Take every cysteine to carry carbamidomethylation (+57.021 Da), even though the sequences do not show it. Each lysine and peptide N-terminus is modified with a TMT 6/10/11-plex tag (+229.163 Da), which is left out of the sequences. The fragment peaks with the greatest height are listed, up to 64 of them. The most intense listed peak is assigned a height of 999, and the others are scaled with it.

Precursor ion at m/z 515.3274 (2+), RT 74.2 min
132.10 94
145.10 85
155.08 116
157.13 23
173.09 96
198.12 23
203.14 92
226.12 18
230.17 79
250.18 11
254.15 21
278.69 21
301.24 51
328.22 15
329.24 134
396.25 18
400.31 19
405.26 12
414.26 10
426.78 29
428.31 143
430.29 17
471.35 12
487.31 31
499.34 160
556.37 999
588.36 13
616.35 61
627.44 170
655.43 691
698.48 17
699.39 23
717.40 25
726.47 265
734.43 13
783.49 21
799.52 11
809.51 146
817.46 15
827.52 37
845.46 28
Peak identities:
132.10,y1
203.14,y2
329.24,b1
428.31,b2
499.34,b3
556.37,b4
655.43,b5
726.47,b6
827.52,b7
809.51,b7-H2O
301.24,a1
400.31,a2
471.35,a3
627.44,a5
698.48,a6
799.52,a7
145.10,int. AT-CO
155.08,int. AT-H2O
173.09,int. AT
230.17,whole tag
Rank 1: VVAGVATAL
P(correct): 99%
Mods: only the fixed ones | Formula: C44[13C]4H85N10[15N]O13 | Theoretical neutral mass: 1028.6433 Da | Precursor error: -2.9 ppm | Intensity explained: 88% | Bonds covered: 8 of 8 | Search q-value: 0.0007

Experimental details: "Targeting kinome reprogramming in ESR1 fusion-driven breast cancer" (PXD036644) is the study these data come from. Species in the dataset: Homo sapiens and Mus musculus. Conditions of this sample: material: patient-derived xenograft tumor; clinical group: ER-positive breast cancer; fraction: 04. enzyme=trypsin. Fragmentation was carried out by HCD, with LTQ Orbitrap as the instrument.